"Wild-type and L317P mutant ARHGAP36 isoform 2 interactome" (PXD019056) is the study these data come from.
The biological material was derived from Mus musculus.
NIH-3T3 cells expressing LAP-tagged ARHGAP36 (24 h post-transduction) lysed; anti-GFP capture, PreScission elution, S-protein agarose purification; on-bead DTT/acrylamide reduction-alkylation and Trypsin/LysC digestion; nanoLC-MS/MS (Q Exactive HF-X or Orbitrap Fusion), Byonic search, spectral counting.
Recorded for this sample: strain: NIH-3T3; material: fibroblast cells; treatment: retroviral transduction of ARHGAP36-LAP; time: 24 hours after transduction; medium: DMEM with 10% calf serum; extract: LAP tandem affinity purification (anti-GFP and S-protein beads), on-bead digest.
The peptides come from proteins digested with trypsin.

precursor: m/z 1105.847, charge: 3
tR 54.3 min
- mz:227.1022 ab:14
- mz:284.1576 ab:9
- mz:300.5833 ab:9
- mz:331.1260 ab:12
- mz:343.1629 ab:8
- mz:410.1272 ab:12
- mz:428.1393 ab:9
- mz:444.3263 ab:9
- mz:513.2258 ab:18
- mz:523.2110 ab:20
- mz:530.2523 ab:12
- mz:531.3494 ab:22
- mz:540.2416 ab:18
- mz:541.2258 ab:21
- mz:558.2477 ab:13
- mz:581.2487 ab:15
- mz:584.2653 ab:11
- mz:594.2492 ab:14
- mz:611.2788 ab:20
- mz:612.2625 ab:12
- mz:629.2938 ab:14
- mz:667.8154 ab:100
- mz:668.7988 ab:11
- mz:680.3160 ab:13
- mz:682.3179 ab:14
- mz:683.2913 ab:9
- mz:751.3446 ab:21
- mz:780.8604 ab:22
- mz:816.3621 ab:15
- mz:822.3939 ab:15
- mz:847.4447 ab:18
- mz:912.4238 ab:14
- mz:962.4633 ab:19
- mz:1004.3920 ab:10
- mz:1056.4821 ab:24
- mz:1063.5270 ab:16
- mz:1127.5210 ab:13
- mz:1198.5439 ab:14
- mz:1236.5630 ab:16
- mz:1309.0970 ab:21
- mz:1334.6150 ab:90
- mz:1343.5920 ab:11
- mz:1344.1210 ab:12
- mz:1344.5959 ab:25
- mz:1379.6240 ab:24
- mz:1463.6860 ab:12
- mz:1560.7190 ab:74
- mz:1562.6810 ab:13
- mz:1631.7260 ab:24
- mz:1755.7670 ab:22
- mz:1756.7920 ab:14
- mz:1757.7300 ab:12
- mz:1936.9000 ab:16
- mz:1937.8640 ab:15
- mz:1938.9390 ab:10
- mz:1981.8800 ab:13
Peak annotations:
| m/z | ion |
|---|---|
| 444.33 | y4+ |
| 531.35 | y5+ |
| 847.44 | y8+ |
| 962.46 | y9+ |
| 1063.53 | y10+ |
| 1334.62 | y12+ |
| 667.82 | y12++ |
| 1463.69 | y13+ |
| 1560.72 | y14+ |
| 780.86 | y14++ |
| 1631.73 | y15+ |
| 1936.90 | y18+ |
| 1236.56 | y23++ |
| 1344.12 | y26++ |
| 331.13 | b3+ |
| 558.25 | b6+ |
| 629.29 | b7+ |
| 1379.62 | b15+ |
| 1981.88 | b21+ |
| 428.14 | b5-NH3+ |
| 540.24 | b6-H2O+ |
| 541.23 | b6-NH3+ |
| 611.28 | b7-H2O+ |
| 612.26 | b7-NH3+ |
| 682.32 | b8-H2O+ |
| 683.29 | b8-NH3+ |
| 530.25 | a6+ |
| 227.10 | internal-PE |
| 343.16 | internal-DGGL |
Top hit: TNDGGLAAGSPAMHVASFAPEPC[Propionamide]TDNSDSLIAK, high, 90%
Modified residues: propionamide on C23 | Monoisotopic mass: 3314.5184 Da | Matched intensity: 62% | Backbone bonds with an ion: 14 of 32 | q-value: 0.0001 | Order taken from the database: T1-D3, G4-L6, A8-S10, P11-V15, A16-F18, P22-C23, N26-D28, L30-K33